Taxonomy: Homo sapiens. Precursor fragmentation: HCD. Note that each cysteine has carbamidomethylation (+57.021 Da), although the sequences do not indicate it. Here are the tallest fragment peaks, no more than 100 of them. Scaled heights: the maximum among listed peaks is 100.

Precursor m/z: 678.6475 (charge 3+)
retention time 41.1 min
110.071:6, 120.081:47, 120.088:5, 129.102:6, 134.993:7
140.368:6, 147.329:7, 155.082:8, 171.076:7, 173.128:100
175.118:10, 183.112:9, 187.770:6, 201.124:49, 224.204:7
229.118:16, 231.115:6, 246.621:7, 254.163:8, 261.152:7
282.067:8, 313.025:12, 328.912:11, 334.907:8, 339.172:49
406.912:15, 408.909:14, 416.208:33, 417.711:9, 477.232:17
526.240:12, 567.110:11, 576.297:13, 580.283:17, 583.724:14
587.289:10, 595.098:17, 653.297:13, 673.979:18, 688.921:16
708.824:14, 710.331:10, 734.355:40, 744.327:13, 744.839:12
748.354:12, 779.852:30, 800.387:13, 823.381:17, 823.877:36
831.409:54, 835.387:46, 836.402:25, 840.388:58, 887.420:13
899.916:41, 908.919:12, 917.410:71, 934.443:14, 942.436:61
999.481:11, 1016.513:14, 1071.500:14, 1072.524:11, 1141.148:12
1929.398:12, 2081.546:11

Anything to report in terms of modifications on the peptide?
Modifications to report: none.

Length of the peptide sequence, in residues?
Its length is 20 residues.

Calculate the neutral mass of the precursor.
That works out to 2032.921 Da: (m/z − 1.00728) × 3.

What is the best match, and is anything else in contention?
1. SLSTSAATEDHVSMGGWAAR (secure, 99%)

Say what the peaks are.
{"y1 +R": 175.12, "y7": 748.35, "y8 +S": 835.39, "y9 +V": 934.44, "y10 +H": 1071.50, "y13++ +TED": 708.82, "y14++ +A": 744.33, "y15++ +A": 779.85, "y16++ +S": 823.38, "y18++ +ST": 917.41, "b2 +SL": 201.12, "b2-H2O": 183.11, "a2": 173.13, "immonium H": 110.07}